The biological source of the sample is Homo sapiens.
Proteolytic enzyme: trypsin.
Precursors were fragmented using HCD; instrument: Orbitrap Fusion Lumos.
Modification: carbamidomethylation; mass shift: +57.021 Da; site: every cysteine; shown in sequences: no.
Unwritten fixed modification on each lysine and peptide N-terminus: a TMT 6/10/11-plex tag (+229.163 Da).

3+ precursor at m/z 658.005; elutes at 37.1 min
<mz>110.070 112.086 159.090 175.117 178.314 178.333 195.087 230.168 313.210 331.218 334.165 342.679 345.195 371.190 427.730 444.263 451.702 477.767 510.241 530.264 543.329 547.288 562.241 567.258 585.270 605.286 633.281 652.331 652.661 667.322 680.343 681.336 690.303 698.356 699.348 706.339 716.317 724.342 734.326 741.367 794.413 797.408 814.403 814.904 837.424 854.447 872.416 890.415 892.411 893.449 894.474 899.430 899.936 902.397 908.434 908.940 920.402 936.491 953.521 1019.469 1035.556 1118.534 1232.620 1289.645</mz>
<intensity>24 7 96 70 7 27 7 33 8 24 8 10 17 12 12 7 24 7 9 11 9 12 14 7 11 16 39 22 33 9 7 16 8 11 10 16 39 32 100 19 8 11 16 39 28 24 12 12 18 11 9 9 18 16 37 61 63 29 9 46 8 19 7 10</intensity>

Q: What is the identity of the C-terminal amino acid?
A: Residue: arginine (R).

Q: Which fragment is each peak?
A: 175.117 = y1+ | 331.218 = y2+ | 547.288 = y4+ | 342.679 = y5++ | 741.367 = y6+ | 371.190 = y6++ | 854.447 = y7+ | 427.730 = y7++ | 953.521 = y8+ | 814.403 = y14++ | 345.195 = b1+ | 562.241 = b3+ | 633.281 = b4+ | 734.326 = b5+ | 920.402 = b6+ | 1019.469 = b7+ | 1118.534 = b8+ | 899.430 = b14++ | 530.264 = y4-NH3+ | 667.322 = y5-NH3+ | 334.165 = y5-NH3++ | 724.342 = y6-NH3+ | 837.424 = y7-NH3+ | 936.491 = y8-NH3+ | 1035.556 = y9-NH3+ | 716.317 = b5-H2O+ | 902.397 = b6-H2O+ | 605.286 = a4+ | 892.411 = a6+ | 652.331 = parent-NH3+++ | 195.087 = int. GH | 510.241 = int. HSER | 110.070 = H immonium | 112.086 = R-NH3 immonium | 159.090 = W immonium | 230.168 = cleaved tag | 652.661 = parent-NH3+++ 13C | 899.936 = b14++ 13C

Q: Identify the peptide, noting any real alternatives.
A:
#1 DCGATWVVLGHSERR | firm, 99%

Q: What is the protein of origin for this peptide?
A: Triosephosphate isomerase (TPI1, P60174), residues 86 to 100.